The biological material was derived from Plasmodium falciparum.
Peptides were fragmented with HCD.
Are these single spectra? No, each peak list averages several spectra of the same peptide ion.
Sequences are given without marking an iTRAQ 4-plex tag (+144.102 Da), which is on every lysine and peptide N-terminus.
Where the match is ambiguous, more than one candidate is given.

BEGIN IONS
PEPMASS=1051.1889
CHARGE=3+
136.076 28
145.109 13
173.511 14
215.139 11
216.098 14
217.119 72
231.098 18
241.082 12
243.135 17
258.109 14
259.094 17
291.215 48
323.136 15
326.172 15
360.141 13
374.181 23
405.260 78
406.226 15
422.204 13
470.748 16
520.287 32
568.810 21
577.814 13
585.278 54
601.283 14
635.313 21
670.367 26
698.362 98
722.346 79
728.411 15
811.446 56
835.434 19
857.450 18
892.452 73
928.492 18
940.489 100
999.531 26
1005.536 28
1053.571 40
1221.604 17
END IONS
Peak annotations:
imm(Y): 136.076
intact tag: 145.109
internal IT: 215.139
internal TE: 231.098
internal EE-H2O: 241.082
internal LE: 243.135
internal EQ: 258.109
internal EE: 259.094
y1: 291.215
internal TEE: 360.141
b2: 374.181
y2: 405.260
y3: 520.287
b4: 585.278
y4: 635.313
a5: 670.367
b5: 698.362
y5: 722.346
b6: 811.446
y6: 835.434
y7: 892.452
b7: 940.489
y8: 1005.536
b8: 1053.571
y10: 1221.604
Sequences that fit:
1. DNPNILEITEEQIYNSELGISDDNK - very high
Elemental formula: C129[13C]6H215N33[15N]2O51
Matched intensity: 76%
Backbone bonds with an ion: 15 of 24